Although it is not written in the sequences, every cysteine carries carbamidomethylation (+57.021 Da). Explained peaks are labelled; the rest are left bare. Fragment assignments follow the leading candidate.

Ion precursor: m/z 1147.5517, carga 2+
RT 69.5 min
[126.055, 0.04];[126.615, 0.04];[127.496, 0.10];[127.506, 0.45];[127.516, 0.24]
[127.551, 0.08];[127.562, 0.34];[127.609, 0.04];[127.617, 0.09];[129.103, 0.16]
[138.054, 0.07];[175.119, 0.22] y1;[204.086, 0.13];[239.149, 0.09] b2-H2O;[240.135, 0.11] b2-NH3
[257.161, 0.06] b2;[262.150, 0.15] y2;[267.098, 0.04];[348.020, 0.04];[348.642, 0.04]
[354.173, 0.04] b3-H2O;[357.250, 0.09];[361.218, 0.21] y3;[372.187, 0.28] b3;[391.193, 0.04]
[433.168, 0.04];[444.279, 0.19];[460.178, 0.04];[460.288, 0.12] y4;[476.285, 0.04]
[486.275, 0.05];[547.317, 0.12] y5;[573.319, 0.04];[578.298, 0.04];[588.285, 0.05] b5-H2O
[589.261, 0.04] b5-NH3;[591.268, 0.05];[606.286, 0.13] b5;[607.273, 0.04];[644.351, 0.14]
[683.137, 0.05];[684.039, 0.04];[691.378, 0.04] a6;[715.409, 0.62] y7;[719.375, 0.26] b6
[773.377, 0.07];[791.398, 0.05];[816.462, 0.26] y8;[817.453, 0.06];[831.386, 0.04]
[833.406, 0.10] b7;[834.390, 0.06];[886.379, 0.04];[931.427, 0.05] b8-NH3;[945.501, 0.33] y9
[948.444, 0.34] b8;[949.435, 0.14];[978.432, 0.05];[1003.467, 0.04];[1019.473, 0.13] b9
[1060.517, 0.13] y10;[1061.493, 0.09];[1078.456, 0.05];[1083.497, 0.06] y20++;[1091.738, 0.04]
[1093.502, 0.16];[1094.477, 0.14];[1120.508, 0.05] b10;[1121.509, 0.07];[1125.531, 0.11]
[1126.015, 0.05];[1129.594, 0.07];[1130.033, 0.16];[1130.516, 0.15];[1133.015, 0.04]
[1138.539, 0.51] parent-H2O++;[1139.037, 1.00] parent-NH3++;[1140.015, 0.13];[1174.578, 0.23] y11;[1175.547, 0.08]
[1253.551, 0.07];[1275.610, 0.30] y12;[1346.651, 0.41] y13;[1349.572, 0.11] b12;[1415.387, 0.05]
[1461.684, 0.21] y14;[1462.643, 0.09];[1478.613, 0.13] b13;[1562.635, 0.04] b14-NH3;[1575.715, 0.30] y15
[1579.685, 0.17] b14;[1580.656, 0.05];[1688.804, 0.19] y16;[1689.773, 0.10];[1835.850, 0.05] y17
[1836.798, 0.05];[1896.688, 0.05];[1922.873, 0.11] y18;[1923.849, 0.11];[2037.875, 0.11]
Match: KQDSFLNDATNDETPASVVSR
Est. probability: 99%
Modifications: none; Molecular formula: C95H152N28O38; Calculated mass: 2293.0822 Da; Mass error: +2.9 ppm; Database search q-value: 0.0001; Residues whose order the peaks leave open: P15-A16

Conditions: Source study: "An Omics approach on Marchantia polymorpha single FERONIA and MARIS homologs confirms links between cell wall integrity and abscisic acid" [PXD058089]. The sample comes from Marchantia polymorpha. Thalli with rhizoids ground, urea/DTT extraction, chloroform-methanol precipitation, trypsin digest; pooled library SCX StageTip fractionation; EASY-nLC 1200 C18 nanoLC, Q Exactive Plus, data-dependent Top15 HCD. Recorded for this sample: run type: fraction series; material: thallus with rhizoids; pooled conditions: Tak-1, Tak-2, Mpfer-1, Mpmri-1; extract: strong cation exchange fractionation; fraction: SCX fraction 7. enzyme=trypsin. Instrument = Q Exactive Plus; fragmentation = HCD.